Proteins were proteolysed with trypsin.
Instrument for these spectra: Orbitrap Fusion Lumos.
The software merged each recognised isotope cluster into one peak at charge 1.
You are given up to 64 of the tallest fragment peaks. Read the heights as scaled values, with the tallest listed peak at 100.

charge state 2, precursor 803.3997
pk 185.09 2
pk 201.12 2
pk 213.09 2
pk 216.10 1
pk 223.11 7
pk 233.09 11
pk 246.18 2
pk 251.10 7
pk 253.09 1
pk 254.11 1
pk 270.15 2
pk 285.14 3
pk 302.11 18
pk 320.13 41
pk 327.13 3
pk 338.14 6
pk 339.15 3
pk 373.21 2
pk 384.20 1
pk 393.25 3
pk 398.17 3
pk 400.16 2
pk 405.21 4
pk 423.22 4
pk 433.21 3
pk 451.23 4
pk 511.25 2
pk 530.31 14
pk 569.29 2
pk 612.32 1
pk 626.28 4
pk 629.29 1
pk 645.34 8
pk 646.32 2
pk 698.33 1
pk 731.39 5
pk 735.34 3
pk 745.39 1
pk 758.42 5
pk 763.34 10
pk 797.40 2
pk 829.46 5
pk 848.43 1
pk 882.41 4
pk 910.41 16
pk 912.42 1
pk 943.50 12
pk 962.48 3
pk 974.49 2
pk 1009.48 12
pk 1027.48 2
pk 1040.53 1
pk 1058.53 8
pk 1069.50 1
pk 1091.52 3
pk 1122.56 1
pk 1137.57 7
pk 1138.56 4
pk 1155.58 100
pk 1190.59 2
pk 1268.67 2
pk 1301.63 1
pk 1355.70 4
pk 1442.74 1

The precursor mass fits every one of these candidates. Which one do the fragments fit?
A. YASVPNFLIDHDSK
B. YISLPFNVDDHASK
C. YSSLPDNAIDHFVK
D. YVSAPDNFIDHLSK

Answer: C

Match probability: 0.99
Fragment matches:
mz,ion
185.09,int. PD-CO
201.12,int. SL
213.09,int. PD
223.11,a2
233.09,b2-H2O
246.18,y2
251.10,b2
253.09,int. DH
285.14,int. HF
320.13,b3-H2O
327.13,int. PDN
338.14,b3
384.20,int. HFV
393.25,y3
398.17,int. PDNA
400.16,int. DHF
433.21,b4-H2O
511.25,int. PDNAI
530.31,y4
569.29,y10-H2O 2+
626.28,int. PDNAID
645.34,y5
758.42,y6
829.46,y7
943.50,y8
1040.53,y9-H2O
1058.53,y9
1137.57,y10-H2O
1138.56,y10-NH3
1155.58,y10
1268.67,y11
1355.70,y12
1442.74,y13